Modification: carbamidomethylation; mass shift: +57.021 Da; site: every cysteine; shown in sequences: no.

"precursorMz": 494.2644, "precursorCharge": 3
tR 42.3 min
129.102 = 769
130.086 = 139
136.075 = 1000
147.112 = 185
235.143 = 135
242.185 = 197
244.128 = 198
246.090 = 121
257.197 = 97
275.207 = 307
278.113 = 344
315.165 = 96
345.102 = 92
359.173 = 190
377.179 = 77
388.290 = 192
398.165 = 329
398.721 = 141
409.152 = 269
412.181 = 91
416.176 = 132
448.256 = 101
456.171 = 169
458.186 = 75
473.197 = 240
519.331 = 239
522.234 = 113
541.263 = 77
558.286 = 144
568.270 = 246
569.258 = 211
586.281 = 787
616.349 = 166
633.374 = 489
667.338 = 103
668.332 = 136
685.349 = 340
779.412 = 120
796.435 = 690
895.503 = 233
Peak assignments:
| m/z | ion |
|---|---|
| 129.102 | y1-H2O |
| 130.086 | y1-NH3 |
| 136.075 | immonium Y |
| 147.112 | y1 |
| 242.185 | LK internal |
| 244.128 | b2 |
| 246.090 | NM internal |
| 257.197 | y2-H2O |
| 275.207 | y2 |
| 278.113 | YN internal |
| 345.102 | DGN[+0.9840]G internal |
| 359.173 | NML internal |
| 377.179 | VYN internal |
| 388.290 | y3 |
| 398.165 | b4-H2O |
| 398.721 | y6²⁺ |
| 409.152 | YNM internal |
| 416.176 | b4 |
| 448.256 | y7²⁺ |
| 456.171 | b5-NH3 |
| 473.197 | b5 |
| 519.331 | y4 |
| 522.234 | YNML internal |
| 558.286 | a6 |
| 568.270 | b6-H2O |
| 569.258 | b6-NH3 |
| 586.281 | b6 |
| 616.349 | y5-NH3 |
| 633.374 | y5 |
| 667.338 | b7-H2O |
| 685.349 | b7 |
| 779.412 | y6-NH3 |
| 796.435 | y6 |
| 895.503 | y7 |
Peptide call: KDGN[+0.9840]GIVYNMLKK
Probability: 99%
Could also be: n/a
Modified residues: deamidation on N4
Formula: C65H109N17O20S
Mass error: -2.8 ppm
From protein: Alpha-N-acetylgalactosaminide alpha-2,6-sialyltransferase 3 (ST6GALNAC3, Q8NDV1)
Protein positions: 163-175
Species: Homo sapiens
Observed mass: 1479.771 Da
Residues whose order the peaks leave open: K1-D2, G3-N4

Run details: Material from Homo sapiens was analysed. Proteolytic enzyme: trypsin. Dissociation method: HCD.